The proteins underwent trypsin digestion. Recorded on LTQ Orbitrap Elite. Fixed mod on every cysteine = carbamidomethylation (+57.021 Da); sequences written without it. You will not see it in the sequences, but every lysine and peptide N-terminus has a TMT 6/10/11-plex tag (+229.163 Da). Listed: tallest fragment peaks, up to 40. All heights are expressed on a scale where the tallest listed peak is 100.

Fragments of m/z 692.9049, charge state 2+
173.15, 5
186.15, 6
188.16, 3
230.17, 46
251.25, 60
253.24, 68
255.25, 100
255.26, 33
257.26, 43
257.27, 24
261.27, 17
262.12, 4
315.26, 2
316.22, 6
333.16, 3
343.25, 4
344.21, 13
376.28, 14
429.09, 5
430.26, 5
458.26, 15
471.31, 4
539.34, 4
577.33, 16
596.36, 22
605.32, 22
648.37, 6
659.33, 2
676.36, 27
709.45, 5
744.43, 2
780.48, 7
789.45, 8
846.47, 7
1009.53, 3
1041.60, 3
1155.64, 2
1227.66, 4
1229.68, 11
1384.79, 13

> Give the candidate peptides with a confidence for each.
NNFALGYK [very strong, 99%]

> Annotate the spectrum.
[(230.17, "intact tag"), (316.22, "a1"), (333.16, "int(NFA)"), (344.21, "b1"), (376.28, "y1"), (430.26, "a2"), (458.26, "b2"), (539.34, "y2"), (577.33, "a3"), (596.36, "y3"), (605.32, "b3"), (648.37, "a4"), (659.33, "b4-17"), (676.36, "b4"), (709.45, "y4"), (780.48, "y5"), (789.45, "b5"), (846.47, "b6"), (1009.53, "b7"), (1041.60, "y7")]